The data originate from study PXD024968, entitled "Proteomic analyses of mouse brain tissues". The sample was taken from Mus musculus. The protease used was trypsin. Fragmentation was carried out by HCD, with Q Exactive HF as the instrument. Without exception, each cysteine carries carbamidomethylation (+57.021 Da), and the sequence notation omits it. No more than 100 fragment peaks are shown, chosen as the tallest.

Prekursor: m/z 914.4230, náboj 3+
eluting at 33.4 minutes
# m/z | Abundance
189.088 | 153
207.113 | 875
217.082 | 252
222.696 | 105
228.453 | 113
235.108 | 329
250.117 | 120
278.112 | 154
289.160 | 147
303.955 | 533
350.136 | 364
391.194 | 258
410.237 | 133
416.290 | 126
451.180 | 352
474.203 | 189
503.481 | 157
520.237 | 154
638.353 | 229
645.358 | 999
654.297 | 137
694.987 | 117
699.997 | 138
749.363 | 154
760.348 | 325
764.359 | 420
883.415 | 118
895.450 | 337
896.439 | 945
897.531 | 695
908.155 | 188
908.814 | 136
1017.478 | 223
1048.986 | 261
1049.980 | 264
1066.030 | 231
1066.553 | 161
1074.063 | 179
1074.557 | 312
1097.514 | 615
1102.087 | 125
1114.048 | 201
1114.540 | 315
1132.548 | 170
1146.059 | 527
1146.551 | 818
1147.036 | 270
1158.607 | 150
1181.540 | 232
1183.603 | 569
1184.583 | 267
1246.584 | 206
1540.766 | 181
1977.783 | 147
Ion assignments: {"y9": 1132.548, "y10": 1246.584, "y17++": 1048.986, "y18++": 1097.514, "y19++": 1146.059, "b2": 235.108, "b3": 350.136, "b4": 451.180, "y9-H2O": 1114.540, "y19-CH4SO++": 1114.048, "a2": 207.113, "y19++ isotope": 1146.551}
Possible peptides: {"SFDTPPPPM[+15.9949]DEKHNYYTSISKDR": "90%"}
Mass error: +1.2 ppm | Precursor neutral mass: 2740.247 Da